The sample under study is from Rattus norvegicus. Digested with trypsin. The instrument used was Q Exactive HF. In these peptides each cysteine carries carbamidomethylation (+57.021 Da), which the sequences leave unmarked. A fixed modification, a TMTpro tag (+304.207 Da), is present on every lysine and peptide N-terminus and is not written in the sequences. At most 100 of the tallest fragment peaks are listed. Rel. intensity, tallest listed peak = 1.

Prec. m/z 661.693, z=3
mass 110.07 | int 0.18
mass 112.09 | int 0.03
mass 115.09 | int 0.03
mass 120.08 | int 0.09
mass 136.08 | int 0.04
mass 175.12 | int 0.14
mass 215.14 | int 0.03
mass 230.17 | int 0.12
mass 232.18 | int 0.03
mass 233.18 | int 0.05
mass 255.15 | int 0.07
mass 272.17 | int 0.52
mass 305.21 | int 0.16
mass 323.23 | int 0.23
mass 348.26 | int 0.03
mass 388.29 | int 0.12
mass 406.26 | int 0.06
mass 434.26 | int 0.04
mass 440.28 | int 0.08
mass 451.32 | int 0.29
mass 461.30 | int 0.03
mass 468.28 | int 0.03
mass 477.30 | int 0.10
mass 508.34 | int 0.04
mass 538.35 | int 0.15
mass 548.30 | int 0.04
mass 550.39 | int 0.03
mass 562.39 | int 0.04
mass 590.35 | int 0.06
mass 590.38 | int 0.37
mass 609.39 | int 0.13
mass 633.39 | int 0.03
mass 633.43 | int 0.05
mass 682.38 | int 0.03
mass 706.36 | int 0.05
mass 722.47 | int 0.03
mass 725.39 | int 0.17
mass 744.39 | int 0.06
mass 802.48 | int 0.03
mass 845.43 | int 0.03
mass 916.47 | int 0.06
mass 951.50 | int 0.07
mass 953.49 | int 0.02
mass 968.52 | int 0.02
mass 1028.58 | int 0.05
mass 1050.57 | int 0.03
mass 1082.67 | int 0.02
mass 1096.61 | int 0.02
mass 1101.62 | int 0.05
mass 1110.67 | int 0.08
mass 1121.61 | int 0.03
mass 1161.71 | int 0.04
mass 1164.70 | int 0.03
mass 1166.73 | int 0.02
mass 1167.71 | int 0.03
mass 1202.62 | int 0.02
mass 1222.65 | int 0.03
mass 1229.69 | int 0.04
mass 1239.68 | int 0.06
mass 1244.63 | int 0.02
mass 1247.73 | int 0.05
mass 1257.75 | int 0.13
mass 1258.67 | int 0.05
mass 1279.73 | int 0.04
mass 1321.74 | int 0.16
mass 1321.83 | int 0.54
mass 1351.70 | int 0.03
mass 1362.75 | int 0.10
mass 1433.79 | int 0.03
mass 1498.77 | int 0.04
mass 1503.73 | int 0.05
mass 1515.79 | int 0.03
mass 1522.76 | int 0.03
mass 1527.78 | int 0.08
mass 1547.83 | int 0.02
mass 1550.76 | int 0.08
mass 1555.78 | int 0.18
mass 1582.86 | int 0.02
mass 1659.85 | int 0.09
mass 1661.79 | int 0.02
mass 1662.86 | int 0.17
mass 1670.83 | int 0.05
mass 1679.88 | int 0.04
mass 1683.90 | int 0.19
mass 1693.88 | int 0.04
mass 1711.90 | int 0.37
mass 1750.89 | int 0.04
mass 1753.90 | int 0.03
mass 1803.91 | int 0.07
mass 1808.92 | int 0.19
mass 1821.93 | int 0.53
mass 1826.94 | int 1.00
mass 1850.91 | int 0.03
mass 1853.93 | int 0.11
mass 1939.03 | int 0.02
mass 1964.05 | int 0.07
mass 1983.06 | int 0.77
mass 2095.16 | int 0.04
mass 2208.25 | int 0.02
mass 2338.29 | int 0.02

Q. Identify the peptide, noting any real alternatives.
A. YFETAVSRPGLGEPR (prob. 99%)

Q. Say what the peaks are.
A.
- imm R-NH3, 112.09
- imm F, 120.08
- imm Y, 136.08
- y1, 175.12
- y2-NH3, 255.15
- y2, 272.17
- tag ion, 305.21
- a1, 440.28
- b1, 468.28
- y7, 725.39
- b3, 744.39
- b4, 845.43
- b5, 916.47
- y9-NH3, 951.50
- y10-NH3, 1050.57
- y11-NH3, 1121.61
- y12-NH3, 1222.65
- y12, 1239.68
- b8, 1258.67
- y13-NH3, 1351.70
- y14-NH3, 1498.77
- y14, 1515.79
- b12, 1582.86
- a13, 1683.90
- b13-H2O, 1693.88
- b13, 1711.90
- prec, 1983.06

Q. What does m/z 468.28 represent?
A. The peak at m/z 468.28 belongs to b1, i.e. the first residue (Y), charge 1+.

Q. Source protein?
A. MHC class I RT1.Ac heavy chain (Q31255), residues 28 to 42; number of other genes with the same peptide: 6.

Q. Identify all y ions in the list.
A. y1, y2, y7, y12 and y14.